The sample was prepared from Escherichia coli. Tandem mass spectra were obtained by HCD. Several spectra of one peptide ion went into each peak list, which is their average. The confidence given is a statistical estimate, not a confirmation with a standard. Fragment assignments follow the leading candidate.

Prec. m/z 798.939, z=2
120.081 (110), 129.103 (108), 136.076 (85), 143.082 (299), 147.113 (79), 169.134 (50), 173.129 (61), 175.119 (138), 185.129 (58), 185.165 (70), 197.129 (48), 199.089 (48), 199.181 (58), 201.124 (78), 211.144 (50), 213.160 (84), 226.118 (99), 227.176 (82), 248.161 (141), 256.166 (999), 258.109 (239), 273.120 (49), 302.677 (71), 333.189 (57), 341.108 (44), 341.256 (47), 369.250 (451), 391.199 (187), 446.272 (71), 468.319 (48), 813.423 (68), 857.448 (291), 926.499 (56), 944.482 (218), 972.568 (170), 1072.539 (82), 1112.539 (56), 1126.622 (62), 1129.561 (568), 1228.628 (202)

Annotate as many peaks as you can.
y1 +R at 175.119, y3 +SA at 333.189, y4 +L at 446.272, y8 at 857.448, y9 +S at 944.482, y10 +Q at 1072.539, y11 +G at 1129.561, y12 +V at 1228.628, b1 +[Carbamyl]-V at 143.082, b2 +L at 256.166, b3 +L at 369.250, b4 +V at 468.319, y11-NH3 at 1112.539, a3 at 341.256, internal-LS-CO at 173.129, internal-LV-CO at 185.165, internal-LL-CO at 199.181, internal-LS at 201.124, internal-LV at 213.160, internal-LL at 227.176, internal-GQS at 273.120

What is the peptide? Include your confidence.
[Carbamyl]-VLLVGQSPNAELSAR
Confidence in the match: firm, 99%

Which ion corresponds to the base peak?
You are looking at b2 at m/z 256.166, which corresponds to the first 2 residues (VL), charge 1+.